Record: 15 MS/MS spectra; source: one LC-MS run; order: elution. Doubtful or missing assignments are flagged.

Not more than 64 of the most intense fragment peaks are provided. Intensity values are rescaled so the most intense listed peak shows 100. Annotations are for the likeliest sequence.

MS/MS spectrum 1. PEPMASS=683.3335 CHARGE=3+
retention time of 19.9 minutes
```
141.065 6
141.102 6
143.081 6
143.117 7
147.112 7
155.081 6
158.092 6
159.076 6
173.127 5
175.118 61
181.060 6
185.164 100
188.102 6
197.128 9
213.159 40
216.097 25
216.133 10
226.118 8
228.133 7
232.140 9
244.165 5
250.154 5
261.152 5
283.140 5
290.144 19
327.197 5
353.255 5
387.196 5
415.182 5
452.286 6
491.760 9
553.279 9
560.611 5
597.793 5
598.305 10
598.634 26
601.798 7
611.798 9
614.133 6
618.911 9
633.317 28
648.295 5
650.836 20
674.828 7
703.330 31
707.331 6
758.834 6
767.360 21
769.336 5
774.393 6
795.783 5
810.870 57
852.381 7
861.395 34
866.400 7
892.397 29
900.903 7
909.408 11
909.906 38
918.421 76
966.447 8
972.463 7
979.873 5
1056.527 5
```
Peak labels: 175.12 y1 +R | 290.14 y2 +D | 633.32 y5 +TLE | 892.40 y8 +GSD | 553.28 y10++ +AK[Methyl] | 674.83 y12++ +NE | 703.33 y13++ +G | 767.36 y14++ +Q | 810.87 y15++ +S | 861.40 y16++ +T | 918.42 y17++ +N | 213.16 b2 +VL | 327.20 b3 +N | 650.84 b13++ | 158.09 y1-NH3 | 758.83 y14-NH3++ | 852.38 y16-H2O++ | 909.41 y17-H2O++ | 909.91 y17-NH3++ | 966.45 y18-NH3++ | 598.31 b12-H2O++ | 185.16 a2 | 188.10 internal NT-CO | 216.10 internal NT | 228.13 internal LN
Possible peptides:
* VLNTSQGNEAK[Methyl]GSDTLEDR: 0.80
* VLNTSQGNE[Methyl]AKGSDTLEDR: 0.05
* none of these: 0.15
These differ only in where the modification sits.
Protein: Pep3/Vps18/deep orange domain-containing protein (PHATR_44037, B5Y555)
Residues: 130-148

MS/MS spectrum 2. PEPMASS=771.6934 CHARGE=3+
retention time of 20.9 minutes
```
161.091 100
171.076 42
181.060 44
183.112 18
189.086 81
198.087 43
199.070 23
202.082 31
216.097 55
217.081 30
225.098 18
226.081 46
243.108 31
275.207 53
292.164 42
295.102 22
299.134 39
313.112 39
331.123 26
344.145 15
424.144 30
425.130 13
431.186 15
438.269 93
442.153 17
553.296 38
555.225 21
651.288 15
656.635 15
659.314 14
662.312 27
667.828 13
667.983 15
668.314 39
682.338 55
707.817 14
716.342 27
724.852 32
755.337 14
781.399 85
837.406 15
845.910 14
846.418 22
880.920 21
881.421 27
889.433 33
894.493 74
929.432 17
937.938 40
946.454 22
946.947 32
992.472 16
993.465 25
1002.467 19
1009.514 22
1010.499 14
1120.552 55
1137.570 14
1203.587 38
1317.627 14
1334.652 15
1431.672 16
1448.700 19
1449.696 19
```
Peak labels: 1203.59 y11 | 845.91 y16++ | 993.47 y19++ +TGH | 555.23 b10++ | 837.41 y16-NH3++ | 299.13 a2 | 846.42 y16++ M+1
Possible peptides:
* YYTGHQSNTGEGLSQAEKDAR via the M+1 peak: 0.30
* none of these: 0.70

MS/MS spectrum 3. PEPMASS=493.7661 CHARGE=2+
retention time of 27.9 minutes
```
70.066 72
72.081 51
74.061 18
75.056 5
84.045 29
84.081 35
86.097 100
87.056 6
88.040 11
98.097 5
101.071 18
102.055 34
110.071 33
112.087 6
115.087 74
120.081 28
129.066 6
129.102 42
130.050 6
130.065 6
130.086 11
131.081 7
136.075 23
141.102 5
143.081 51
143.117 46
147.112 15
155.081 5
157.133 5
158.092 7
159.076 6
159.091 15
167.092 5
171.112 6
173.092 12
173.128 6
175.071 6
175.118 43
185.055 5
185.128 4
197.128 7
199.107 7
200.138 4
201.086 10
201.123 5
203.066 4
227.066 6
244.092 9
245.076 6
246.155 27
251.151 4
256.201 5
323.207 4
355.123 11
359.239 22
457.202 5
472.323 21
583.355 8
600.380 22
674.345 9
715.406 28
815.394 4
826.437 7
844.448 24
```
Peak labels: 175.12 y1 +R | 246.16 y2 +A | 359.24 y3 +L | 472.32 y4 +L | 600.38 y5 +Q | 715.41 y6 +D | 844.45 y7 +Q[Deamidated] | 143.08 b2 +AA | 158.09 y1-NH3 | 583.36 y5-NH3 | 826.44 y7-H2O | 115.09 a2 | 84.05 immonium Q-NH3 | 86.10 immonium L/I | 88.04 immonium D | 101.07 immonium Q | 112.09 immonium R-NH3
Possible peptides:
* AAQ[Deamidated]DQLLAR: 0.99
Share of listed intensity explained: 44%
Bond coverage: 7 of 8
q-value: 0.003
Protein: Fructose-bisphosphate aldolase (PTTT1_LOCUS32961, A0A8J9TRB0)
Residues: 267-275

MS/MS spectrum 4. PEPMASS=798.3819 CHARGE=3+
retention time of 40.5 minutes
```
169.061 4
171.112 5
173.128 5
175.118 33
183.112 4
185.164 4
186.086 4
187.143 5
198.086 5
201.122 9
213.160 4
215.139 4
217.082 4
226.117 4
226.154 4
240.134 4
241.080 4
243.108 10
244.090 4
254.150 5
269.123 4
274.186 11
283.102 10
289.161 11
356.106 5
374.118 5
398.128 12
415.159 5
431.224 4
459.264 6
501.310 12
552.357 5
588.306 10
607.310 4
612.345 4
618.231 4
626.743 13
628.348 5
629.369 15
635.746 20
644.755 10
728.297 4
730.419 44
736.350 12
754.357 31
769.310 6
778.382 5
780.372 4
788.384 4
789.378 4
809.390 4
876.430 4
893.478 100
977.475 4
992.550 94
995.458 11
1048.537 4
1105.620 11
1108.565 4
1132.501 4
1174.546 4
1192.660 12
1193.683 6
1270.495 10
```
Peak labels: 175.12 y1 +R | 274.19 y2 +V | 501.31 y4 +NL | 629.37 y5 +Q | 730.42 y6 +T | 893.48 y7 +Y | 992.55 y8 +V | 1105.62 y9 +I | 1192.66 y10 +S | 644.76 b13++ | 612.35 y5-NH3 | 169.06 b2-H2O | 283.10 b3-H2O | 398.13 b4-H2O | 769.31 b7-H2O | 1270.50 b13-H2O | 635.75 b13-H2O++ | 173.13 internal SI-CO | 183.11 internal SI-H2O | 185.16 internal IV-CO | 186.09 internal GQ | 201.12 internal SI | 213.16 internal IV | 243.11 internal QN | 244.09 internal DQ
Possible peptides:
* EGNDQKDGN[Deamidated]GGQSIVYTQNLVR: 0.85
* none of these: 0.15
Share of listed intensity explained: 66%
Bond coverage: 9 of 21
Protein: Uncharacterized protein (PTTT1_LOCUS6180, A0A8J9X0Y4)
Residues: 84-105

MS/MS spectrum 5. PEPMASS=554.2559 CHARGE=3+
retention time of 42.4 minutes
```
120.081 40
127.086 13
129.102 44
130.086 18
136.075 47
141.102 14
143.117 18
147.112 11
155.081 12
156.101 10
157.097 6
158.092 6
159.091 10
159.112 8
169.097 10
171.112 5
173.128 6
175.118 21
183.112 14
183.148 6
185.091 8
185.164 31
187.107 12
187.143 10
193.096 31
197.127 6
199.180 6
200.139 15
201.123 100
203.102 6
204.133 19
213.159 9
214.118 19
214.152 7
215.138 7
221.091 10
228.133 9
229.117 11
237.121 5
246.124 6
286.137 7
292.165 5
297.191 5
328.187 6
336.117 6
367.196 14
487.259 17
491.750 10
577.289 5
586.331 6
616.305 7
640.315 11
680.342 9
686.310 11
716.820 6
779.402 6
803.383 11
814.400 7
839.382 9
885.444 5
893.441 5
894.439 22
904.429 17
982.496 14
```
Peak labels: 147.11 y1 +K | 686.31 y5 | 814.40 y6 +K | 885.44 y7 +A | 982.50 y8 +P | 491.75 y8++ | 716.82 y12++ | 229.12 b2 +DI | 286.14 b3 +G | 129.10 y1-H2O | 130.09 y1-NH3 | 292.17 y2-H2O | 201.12 a2 | 297.19 internal PAK | 336.12 internal GYD | 120.08 immonium F | 136.08 immonium Y
Possible peptides:
* DIGYDDPAKGFD[Carbamidomethyl]YK: 0.50
* none of these: 0.50

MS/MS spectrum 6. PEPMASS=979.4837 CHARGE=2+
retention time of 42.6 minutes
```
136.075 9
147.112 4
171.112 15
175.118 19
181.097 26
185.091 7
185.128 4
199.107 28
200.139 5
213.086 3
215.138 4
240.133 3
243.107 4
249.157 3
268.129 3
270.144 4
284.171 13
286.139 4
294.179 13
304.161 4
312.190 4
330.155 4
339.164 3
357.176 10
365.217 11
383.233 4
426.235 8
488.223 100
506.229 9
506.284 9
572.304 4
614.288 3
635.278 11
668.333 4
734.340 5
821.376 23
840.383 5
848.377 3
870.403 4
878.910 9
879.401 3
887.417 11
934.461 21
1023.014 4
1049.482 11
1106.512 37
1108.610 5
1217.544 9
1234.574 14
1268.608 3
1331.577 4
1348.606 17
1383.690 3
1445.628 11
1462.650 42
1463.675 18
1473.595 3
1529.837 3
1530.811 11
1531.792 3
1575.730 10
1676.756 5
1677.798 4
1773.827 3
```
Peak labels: 175.12 y1 +R | 304.16 y2 +E | 506.23 y3 +W[Oxidation] | 635.28 y4 +E | 734.34 y5 +V | 821.38 y6 +S | 934.46 y7 +I | 1049.48 y8 +D | 1106.51 y9 +G | 1234.57 y10 +Q | 1348.61 y11 +N | 1462.65 y12 +N | 1575.73 y13 +I | 1676.76 y14 +T | 1773.83 y15 +P | 887.42 y15++ | 185.13 b2 +IA | 383.23 b4 +PT | 488.22 y3-H2O | 1217.54 y10-NH3 | 1331.58 y11-NH3 | 1445.63 y12-NH3 | 878.91 y15-NH3++ | 365.22 b4-H2O | 171.11 internal PT-CO | 181.10 internal PT-H2O | 199.11 internal PT | 215.14 internal TI | 243.11 internal NQ | 270.14 internal APT | 286.14 internal GDI | 294.18 internal PTI-H2O | 312.19 internal PTI | 426.24 internal PTIN | 668.33 internal PTINNQ
Possible peptides:
* IAPTINNQGDISVEW[Oxidation]ER: 0.90
Share of listed intensity explained: 76%
Bond coverage: 15 of 16
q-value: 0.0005
Protein: Gfo/Idh/MocA-like oxidoreductase N-terminal domain-containing protein (PHATRDRAFT_49287, B7GA38)
Residues: 194-210

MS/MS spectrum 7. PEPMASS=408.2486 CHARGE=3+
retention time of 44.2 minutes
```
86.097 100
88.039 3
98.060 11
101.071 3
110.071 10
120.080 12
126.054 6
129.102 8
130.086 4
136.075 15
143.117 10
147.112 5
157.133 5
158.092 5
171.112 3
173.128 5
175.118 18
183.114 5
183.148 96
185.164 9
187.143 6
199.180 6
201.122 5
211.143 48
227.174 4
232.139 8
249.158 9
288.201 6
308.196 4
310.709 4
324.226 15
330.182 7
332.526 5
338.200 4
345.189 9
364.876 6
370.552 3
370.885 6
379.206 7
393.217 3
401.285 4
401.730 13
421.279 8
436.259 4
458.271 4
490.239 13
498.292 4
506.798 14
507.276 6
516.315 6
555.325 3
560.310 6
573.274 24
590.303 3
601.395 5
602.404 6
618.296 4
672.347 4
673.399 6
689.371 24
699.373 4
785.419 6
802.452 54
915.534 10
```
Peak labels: none made
Possible peptides: no reliable match

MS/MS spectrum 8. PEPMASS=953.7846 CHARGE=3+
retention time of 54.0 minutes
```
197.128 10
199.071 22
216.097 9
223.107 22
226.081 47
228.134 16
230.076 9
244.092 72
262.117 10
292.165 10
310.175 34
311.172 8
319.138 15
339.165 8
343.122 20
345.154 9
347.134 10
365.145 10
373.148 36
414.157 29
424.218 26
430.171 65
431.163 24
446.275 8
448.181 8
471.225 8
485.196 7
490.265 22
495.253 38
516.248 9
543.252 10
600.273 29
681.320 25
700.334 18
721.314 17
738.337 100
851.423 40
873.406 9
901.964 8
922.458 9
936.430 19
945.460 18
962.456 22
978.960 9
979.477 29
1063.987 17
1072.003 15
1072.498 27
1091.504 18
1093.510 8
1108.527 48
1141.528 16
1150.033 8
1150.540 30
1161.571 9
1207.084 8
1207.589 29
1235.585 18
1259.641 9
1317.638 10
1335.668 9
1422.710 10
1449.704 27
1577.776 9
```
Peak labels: 310.18 y2 +YK | 424.22 y3 +N | 495.25 y4 +A | 681.32 y6 +GE | 738.34 y7 +G | 851.42 y8 +L | 979.48 y9 +Q | 1108.53 y10 +E | 1207.59 y11 +V | 1335.67 y12 +Q | 1449.70 y13 +N | 1577.78 y14 +K | 978.96 y17++ +DTY | 1072.00 y19++ +GE | 1150.03 y21++ +GV | 244.09 b2 +EN | 448.18 b4 +FG | 292.17 y2-H2O | 721.31 y7-NH3 | 962.46 y9-NH3 | 1091.50 y10-NH3 | 1317.64 y12-H2O | 1141.53 y21-NH3++ | 226.08 b2-H2O | 373.15 b3-H2O | 430.17 b4-H2O | 431.16 b4-NH3 | 543.25 b5-H2O | 600.27 b6-H2O | 700.33 b7-NH3 | 216.10 a2 | 228.13 internal QV | 262.12 internal NF | 319.14 internal NFG | 1072.50 y19++ M+1
Possible peptides:
* ENFGLGVGEDTYKNQVEQLGGEANYK: 0.99
Share of listed intensity explained: 71%
Bond coverage: 17 of 25
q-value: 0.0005
Protein: Uncharacterized protein (PTTT1_LOCUS25443, A0A8J9X7A8)
Residues: 36-61

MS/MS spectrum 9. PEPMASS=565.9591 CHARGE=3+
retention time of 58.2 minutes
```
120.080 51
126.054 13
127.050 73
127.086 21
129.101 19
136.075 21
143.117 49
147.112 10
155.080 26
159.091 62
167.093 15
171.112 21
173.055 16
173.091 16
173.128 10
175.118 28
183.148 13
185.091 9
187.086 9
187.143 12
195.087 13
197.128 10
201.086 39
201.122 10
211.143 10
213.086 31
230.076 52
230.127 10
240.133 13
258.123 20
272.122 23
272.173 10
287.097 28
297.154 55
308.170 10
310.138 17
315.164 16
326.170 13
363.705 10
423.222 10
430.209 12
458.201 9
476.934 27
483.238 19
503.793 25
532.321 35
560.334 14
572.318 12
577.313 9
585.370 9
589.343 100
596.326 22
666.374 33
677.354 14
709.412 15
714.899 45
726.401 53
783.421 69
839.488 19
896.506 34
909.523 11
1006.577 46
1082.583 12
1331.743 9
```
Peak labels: 175.12 y1 +R | 532.32 y4 +PIF | 726.40 y5 +H[Carbamidomethyl] | 363.71 y5++ | 783.42 y6 +G | 896.51 y7 +L | 1082.58 y8 +W | 577.31 y9++ +A | 677.35 y11++ +AE | 173.06 b2 +GD | 230.08 b3 +G | 272.12 internal AEA | 458.20 internal AEAW | 120.08 immonium F | 159.09 immonium W
Possible peptides:
* GDGIAEAWLGH[Carbamidomethyl]PIFR: 0.45
* none of these: 0.55

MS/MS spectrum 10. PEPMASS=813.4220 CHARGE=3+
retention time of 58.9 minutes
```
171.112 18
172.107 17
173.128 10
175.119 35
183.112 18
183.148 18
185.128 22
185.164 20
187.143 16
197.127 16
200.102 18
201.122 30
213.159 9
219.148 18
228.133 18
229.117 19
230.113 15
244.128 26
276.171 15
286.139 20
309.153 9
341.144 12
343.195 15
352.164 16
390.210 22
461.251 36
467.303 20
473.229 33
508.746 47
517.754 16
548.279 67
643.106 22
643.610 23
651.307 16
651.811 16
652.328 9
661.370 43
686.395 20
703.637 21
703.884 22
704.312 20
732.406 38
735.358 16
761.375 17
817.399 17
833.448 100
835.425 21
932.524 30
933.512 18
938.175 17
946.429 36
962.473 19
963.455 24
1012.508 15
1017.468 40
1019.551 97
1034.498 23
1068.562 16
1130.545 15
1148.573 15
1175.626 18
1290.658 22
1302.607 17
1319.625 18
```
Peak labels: 390.21 y3 +GWK | 461.25 y4 +A | 548.28 y5 +S | 661.37 y6 +I | 732.41 y7 +A | 833.45 y8 +T | 932.52 y9 +V | 1019.55 y10 +S | 1175.63 y12 +GV | 1290.66 y13 +D | 200.10 b2 +QA | 963.46 b9 | 1034.50 b10 +A | 517.75 b10++ | 1319.63 b13 +LDG | 704.31 b7-NH3 | 352.16 b7-H2O++ | 817.40 b8-NH3 | 946.43 b9-NH3 | 473.23 b9-H2O++ | 1017.47 b10-NH3 | 508.75 b10-H2O++ | 1130.55 b11-NH3 | 1302.61 b13-NH3 | 651.31 b13-H2O++ | 651.81 b13-NH3++ | 172.11 a2 | 173.13 internal VT-CO | 183.11 internal VT-H2O | 185.13 internal AL | 201.12 internal VT | 229.12 internal LD | 244.13 internal GVS | 286.14 internal LDG | 343.20 internal GVSV
Possible peptides:
* QANQAAHLEALDGVSVTAISAGWK via the M+1 peak: 0.99
Share of listed intensity explained: 67%
Bond coverage: 14 of 23
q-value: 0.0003
Protein: RCC1-like domain-containing protein (PTTT1_LOCUS22783, A0A8J9T5N1)
Residues: 356-379

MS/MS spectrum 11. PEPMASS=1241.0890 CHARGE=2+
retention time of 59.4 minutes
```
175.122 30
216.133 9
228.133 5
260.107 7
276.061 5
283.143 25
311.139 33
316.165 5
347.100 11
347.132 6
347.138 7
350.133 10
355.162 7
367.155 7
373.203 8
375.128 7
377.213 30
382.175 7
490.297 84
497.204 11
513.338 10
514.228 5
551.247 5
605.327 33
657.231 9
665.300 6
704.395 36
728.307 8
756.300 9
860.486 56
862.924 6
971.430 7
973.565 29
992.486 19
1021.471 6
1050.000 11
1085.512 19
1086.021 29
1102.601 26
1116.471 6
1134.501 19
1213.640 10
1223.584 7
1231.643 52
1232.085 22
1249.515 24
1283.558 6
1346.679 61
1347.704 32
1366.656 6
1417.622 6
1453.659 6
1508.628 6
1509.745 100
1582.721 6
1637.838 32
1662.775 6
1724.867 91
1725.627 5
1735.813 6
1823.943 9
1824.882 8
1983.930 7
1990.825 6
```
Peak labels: 175.12 y1 +R | 377.21 y3 +TT | 490.30 y4 +I | 605.33 y5 +D | 704.40 y6 +V | 860.49 y8 +GV | 973.57 y9 +L | 1102.60 y10 +E | 1231.64 y11 +E | 1346.68 y12 +D | 1509.75 y13 +Y | 1637.84 y14 +K | 1724.87 y15 +S | 862.92 y15++ | 1823.94 y16 +V | 992.49 y17++ +C[Carbamidomethyl] | 1050.00 y18++ +D | 1085.51 y19++ +A | 311.14 b2 +FY | 382.18 b3 +A | 497.20 b4 +D | 657.23 b5 +C[Carbamidomethyl] | 756.30 b6 +V | 971.43 b8 +SK | 1134.50 b9 +Y | 1249.52 b10 +D | 1213.64 y11-H2O | 1116.47 b9-H2O | 283.14 a2 | 728.31 a6 | 1232.09 p-NH3++ | 216.13 internal SK | 260.11 internal C[Carbamidomethyl]V | 347.10 internal ADC[Carbamidomethyl] | 347.14 internal C[Carbamidomethyl]VS | 350.13 internal YAD | 1086.02 y19++ M+1
Possible peptides:
* FYADC[Carbamidomethyl]VSKYDEELGVVDITTR via the M+1 peak: 0.99
Share of listed intensity explained: 83%
Bond coverage: 17 of 20
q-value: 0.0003
Protein: Ferredoxin--nitrite reductase, chloroplastic (PTTT1_LOCUS13892, A0A8J9SIH4)
Residues: 36-56

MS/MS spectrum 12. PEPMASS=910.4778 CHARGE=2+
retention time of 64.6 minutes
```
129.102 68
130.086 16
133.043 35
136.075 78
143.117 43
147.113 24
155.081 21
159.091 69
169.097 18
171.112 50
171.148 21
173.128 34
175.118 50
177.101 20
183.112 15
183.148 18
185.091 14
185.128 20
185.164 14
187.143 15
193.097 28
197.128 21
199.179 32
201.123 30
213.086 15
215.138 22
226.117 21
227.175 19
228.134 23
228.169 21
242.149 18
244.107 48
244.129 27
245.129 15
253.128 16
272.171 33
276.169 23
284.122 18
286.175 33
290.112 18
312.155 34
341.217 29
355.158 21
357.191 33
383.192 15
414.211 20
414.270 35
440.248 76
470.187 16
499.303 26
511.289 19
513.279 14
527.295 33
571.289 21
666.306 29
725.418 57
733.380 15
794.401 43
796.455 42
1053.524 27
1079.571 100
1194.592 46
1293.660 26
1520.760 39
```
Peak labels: 286.18 y3 +PGL | 414.27 y4 +K | 725.42 y7 +PVD | 796.46 y8 +A | 1079.57 y11 +PAD | 1194.59 y12 +D | 1293.66 y13 +V | 171.11 b2 +AV | 341.22 b4 +IG | 527.30 b5 +W | 511.29 y5-H2O | 143.12 a2 | 499.30 a5 | 284.12 internal DPA | 312.16 internal VDP | 355.16 internal PADA | 357.19 internal IGW | 383.19 internal VDPA | 440.25 internal PVDK | 159.09 immonium W
Possible peptides:
* AVIGWVDPADAPVDKPGL: 0.90
Share of listed intensity explained: 42%
Bond coverage: 9 of 17
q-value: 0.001
Protein: Uncharacterized protein (PTTT1_LOCUS39300, A0A8J9SEX7)
Residues: 97-114

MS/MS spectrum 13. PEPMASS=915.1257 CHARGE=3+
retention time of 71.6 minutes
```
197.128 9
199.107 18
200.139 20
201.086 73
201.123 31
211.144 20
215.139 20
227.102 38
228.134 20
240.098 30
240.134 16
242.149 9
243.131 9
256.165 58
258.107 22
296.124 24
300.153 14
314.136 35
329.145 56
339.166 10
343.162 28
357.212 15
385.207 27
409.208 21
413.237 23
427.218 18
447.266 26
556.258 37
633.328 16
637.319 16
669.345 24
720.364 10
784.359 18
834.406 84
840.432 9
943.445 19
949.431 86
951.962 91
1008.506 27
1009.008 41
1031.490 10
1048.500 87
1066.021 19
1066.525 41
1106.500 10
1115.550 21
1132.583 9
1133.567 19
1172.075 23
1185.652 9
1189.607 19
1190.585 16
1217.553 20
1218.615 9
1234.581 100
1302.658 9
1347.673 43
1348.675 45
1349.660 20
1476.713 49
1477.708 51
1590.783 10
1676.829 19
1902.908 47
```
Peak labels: 447.27 y4 | 633.33 y6 +GE | 720.36 y7 +S | 834.41 y8 +N | 949.43 y9 +D | 1048.50 y10 +V | 1234.58 y11 +W | 1347.67 y12 +L | 1476.71 y13 +E | 1676.83 y15 +SI | 1902.91 y17 +PE | 951.96 y17++ | 1008.51 y18++ +L | 1066.02 y19++ +D | 1115.55 y20++ +V | 256.17 b3 +ALA | 385.21 b4 +E | 1217.55 y11-NH3 | 943.45 y17-NH3++ | 357.21 a4 | 199.11 internal PE-CO | 200.14 internal QV-CO | 201.09 internal AE | 201.12 internal SI | 211.14 internal LP | 227.10 internal PE | 228.13 internal QV | 240.10 internal EQ-H2O | 258.11 internal EQ | 296.12 internal PES-H2O | 314.14 internal PES | 329.15 internal AEQ | 343.16 internal QVD | 427.22 internal LPES | 556.26 internal PESIE | 669.35 internal PESIEL | 1009.01 y18++ M+1 | 1066.53 y19++ M+1 | 1348.68 y12 M+1 | 1477.71 y13 M+1
Possible peptides:
* ALAEQVDLPESIELWVDNSGESGRK via the M+1 peak: 0.99
Share of listed intensity explained: 82%
Bond coverage: 16 of 24
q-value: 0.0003
Protein: Uncharacterized protein (PTTT1_LOCUS26110, A0A8J9T723)
Residues: 105-129

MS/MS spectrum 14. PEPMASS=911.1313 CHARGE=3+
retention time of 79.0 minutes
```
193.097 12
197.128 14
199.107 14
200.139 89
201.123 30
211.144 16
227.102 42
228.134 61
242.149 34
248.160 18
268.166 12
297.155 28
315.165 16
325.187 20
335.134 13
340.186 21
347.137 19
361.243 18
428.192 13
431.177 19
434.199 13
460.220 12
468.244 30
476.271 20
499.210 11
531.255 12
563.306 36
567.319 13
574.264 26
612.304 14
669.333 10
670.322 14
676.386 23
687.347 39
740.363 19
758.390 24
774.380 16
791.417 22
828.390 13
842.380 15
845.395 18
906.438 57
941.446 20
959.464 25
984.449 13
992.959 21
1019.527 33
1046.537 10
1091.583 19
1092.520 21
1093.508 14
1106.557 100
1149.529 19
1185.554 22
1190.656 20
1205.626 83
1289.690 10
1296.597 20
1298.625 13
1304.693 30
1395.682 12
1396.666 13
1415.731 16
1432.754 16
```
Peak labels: 248.16 y2 +TK | 361.24 y3 +L | 476.27 y4 +D | 563.31 y5 +S | 676.39 y6 +I | 791.42 y7 +D | 906.44 y8 +D | 1019.53 y9 +L | 1106.56 y10 +S | 1205.63 y11 +V | 1304.69 y12 +V | 1432.75 y13 +Q | 228.13 b2 +NI | 315.17 b3 +S | 574.26 b5 +MQ | 687.35 b6 +I | 758.39 b7 +A | 959.46 b9 +SN | 1185.55 b11 +PE | 1298.63 b12 +I | 774.38 y7-NH3 | 1415.73 y13-NH3 | 297.16 b3-H2O | 428.19 b4-H2O | 669.33 b6-H2O | 670.32 b6-NH3 | 828.39 b8-NH3 | 941.45 b9-H2O | 200.14 a2 | 199.11 internal PE-CO | 201.12 internal IS | 227.10 internal PE | 242.15 internal QI | 340.19 internal PEI | 347.14 internal SMQ | 431.18 internal SLDD | 460.22 internal ISMQ | 468.24 internal PEIQ
Possible peptides:
* NISMQIASNPEIQVVSLDDISDLTK via the M+1 peak: 0.95
Share of listed intensity explained: 74%
Bond coverage: 19 of 24
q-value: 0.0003
Protein: Elongation factor Ts, chloroplastic (tsf, Q9TK50)
Residues: 98-122

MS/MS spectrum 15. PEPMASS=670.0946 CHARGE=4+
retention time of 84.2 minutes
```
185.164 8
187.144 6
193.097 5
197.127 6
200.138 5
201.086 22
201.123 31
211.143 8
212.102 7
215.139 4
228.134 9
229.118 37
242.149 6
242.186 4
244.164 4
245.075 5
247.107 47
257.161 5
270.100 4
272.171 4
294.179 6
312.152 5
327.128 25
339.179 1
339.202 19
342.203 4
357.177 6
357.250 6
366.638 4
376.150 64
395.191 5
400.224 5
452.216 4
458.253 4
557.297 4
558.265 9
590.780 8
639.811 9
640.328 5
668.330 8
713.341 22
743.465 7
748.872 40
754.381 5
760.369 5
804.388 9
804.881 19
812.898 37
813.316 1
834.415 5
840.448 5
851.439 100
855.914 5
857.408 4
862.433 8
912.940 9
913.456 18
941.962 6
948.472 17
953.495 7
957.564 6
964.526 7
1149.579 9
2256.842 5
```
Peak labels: 272.17 y2 +PR | 639.81 y10++ | 713.34 y11++ +F | 748.87 y12++ +A | 812.90 y13++ +Q | 862.43 y14++ +V | 912.94 y15++ +T | 948.47 y16++ +A | 229.12 b2 +VE | 342.20 b3 +L | 668.33 b6 +PND | 953.50 b9 +LAT | 804.39 y13-NH3++ | 201.12 a2 | 640.33 a6 | 327.13 internal PND
Possible peptides:
* VELPNDLATVQAFVEEC[Carbamidomethyl]VFSRPR via the M+1 peak: 0.99
Share of listed intensity explained: 35%
Bond coverage: 11 of 22
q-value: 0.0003
Protein: Tryptophan synthase beta chain-like PALP domain-containing protein (PTTT1_LOCUS20347, A0A8J9X3H5)
Residues: 348-370

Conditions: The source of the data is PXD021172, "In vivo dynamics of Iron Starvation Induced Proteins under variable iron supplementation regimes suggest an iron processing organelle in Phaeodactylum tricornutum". Biological source: Phaeodactylum tricornutum. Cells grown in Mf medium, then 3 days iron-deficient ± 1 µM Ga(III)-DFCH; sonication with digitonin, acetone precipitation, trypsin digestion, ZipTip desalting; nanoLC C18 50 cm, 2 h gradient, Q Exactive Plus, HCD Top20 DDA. The digestion used trypsin. Instrument for these spectra: Q Exactive Plus.